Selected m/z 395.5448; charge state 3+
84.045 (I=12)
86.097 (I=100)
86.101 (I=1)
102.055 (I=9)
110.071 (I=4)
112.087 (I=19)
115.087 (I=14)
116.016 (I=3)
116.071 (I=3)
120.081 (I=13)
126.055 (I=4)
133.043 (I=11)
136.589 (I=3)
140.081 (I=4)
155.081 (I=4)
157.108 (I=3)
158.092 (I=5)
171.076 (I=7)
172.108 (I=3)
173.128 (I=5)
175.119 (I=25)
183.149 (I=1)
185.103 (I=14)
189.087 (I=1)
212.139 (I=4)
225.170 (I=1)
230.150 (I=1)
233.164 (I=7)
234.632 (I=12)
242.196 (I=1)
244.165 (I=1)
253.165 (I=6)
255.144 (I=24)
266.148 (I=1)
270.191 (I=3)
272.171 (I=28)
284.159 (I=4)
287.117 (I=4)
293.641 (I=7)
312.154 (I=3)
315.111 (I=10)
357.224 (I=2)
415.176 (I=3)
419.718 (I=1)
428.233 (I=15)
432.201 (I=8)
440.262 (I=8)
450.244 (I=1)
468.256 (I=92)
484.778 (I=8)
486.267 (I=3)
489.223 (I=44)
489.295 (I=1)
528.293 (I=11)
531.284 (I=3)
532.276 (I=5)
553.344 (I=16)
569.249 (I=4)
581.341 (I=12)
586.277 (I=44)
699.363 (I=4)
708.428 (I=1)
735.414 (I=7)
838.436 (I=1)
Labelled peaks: 175.12 (y1 +R); 272.17 (y2 +P); 136.59 (y2^2+); 432.20 (y3 +C(cam)); 489.22 (y4 +G); 586.28 (y5 +P); 293.64 (y5^2+); 699.36 (y6 +L); 428.23 (y7^2+ +R); 484.78 (y8^2+ +I); 528.29 (y9^2+ +S); 486.27 (b4); 157.11 (y1-H2O); 158.09 (y1-NH3); 255.14 (y2-NH3); 415.18 (y3-NH3); 569.25 (y5-NH3); 838.44 (y7-NH3); 419.72 (y7-NH3^2+); 312.15 (b3-H2O); 468.26 (b4-H2O); 234.63 (b4-H2O^2+); 581.34 (b5-H2O); 735.41 (b7-H2O); 102.06 (a1); 189.09 (a2); 155.08 (int(PG)); 242.20 (int(IR-CO)); 270.19 (int(IR)); 315.11 (int(PGC(cam))); 357.22 (int(SIR)); 84.05 (imm(E-H2O)); 86.10 (imm(L/I)); 112.09 (imm(R-NH3)); 133.04 (imm(C(cam)))
Call: ESIRLPGC(cam)PR
P(correct): 99%
Elemental formula: C49H85N17O15S; Calculated mass: 1183.6132 Da; Precursor mass error: -0.5 ppm; Backbone bonds with an ion: 9 of 9; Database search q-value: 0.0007; Neutral mass: 1183.613 Da; Cleavage: one end was not made by the enzyme; Order not shown by the fragments: none

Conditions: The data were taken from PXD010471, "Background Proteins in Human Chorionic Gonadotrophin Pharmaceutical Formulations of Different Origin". Organism: Homo sapiens. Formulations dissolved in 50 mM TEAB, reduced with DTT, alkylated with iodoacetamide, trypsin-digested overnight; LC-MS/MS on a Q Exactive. Digestion of the proteins employed trypsin. MS2 spectra: HCD, acquired on Q Exactive.